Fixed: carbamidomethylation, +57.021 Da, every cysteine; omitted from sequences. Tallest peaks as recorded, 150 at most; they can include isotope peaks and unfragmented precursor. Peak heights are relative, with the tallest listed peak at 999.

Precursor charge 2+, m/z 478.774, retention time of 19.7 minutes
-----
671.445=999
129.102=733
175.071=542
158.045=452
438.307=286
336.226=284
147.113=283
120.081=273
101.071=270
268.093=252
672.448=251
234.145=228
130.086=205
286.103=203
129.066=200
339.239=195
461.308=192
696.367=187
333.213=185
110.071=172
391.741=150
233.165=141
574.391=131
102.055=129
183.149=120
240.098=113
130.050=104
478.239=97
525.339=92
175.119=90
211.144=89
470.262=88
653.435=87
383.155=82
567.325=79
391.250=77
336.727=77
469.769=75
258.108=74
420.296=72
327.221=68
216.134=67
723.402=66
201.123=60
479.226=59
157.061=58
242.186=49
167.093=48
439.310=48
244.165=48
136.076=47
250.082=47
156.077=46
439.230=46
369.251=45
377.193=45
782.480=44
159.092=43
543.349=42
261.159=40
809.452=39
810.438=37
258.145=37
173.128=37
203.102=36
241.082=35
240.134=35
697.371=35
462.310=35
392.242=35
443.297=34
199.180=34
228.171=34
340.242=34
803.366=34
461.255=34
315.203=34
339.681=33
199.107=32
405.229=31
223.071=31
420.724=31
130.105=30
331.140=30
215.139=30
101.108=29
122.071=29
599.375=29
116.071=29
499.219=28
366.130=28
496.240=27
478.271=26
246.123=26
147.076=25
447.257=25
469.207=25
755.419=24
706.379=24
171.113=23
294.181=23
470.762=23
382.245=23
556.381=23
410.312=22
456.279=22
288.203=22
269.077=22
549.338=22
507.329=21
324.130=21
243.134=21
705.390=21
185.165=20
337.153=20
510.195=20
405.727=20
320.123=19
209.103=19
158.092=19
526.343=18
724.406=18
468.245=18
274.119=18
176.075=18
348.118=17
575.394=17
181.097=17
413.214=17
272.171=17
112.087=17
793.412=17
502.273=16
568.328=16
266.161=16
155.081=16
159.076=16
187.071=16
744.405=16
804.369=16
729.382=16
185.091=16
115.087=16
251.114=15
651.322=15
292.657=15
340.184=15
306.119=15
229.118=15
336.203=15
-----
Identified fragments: 147.113 [y1 +K], 234.145 [y2 +S], 333.213 [y3 +V], 461.308 [y4 +K], 574.391 [y5 +L], 671.445 [y6 +P], 336.226 [y6++], 158.045 [b1 +(fo)-E], 286.103 [b2 +Q], 383.155 [b3 +P], 496.240 [b4 +L], 723.402 [b6 +KV], 810.438 [b7 +S], 129.102 [y1-H2O], 130.086 [y1-NH3], 216.134 [y2-H2O], 315.203 [y3-H2O], 443.297 [y4-H2O], 556.381 [y5-H2O], 653.435 [y6-H2O], 327.221 [y6-H2O++], 782.480 [y7-NH3], 391.250 [y7-H2O++], 391.741 [y7-NH3++], 268.093 [b2-H2O], 269.077 [b2-NH3], 366.130 [b3-NH3], 705.390 [b6-H2O], 706.379 [b6-NH3], 793.412 [b7-NH3], 130.050 [a1], 258.108 [a2], 468.245 [a4], 469.769 [p-H2O++], 470.262 [p-NH3++], 183.149 [PL-CO internal], 211.144 [PL internal], 228.171 [KV internal], 242.186 [LK internal], 339.239 [PLK internal], 438.307 [PLKV internal], 525.339 [PLKVS internal], 101.071 [imm Q], 101.108 [imm K], 102.055 [imm E], 130.105 [y1-H2O M+1], 336.727 [y6++ M+1], 340.242 [PLK internal M+1], 392.242 [y7-NH3++ M+1], 439.310 [PLKV internal M+1], 462.310 [y4 M+1], 470.762 [p-NH3++ M+1], 526.343 [PLKVS internal M+1], 575.394 [y5 M+1], 672.448 [y6 M+1], 724.406 [b6 M+1]
Interpretation: (fo)-EQPLKVSK
Conf.: 90%
Alternatives: none
PTMs: formylation on the N-terminus
Elemental formula: C42H73N11O14
Monoisotopic mass: 955.5338 Da
Intensity explained: 63%
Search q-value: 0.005
Source protein: Alpha-1-antiproteinase (SERPINA1, P34955)
Precursor neutral mass: 955.533 Da
Residues the ladder does not order: none

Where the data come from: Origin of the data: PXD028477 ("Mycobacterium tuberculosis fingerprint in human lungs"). Species listed for the study: Homo sapiens and Mycobacterium tuberculosis H37Rv. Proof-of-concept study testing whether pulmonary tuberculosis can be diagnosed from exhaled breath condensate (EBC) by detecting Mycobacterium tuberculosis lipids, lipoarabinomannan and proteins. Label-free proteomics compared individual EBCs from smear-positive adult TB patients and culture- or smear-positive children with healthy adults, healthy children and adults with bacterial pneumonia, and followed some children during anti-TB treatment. Recorded for this sample: material: exhaled breath condensate; extract: total protein, trypsin digest. Proteolysis was carried out with trypsin. MS/MS acquired on Q Exactive HF-X.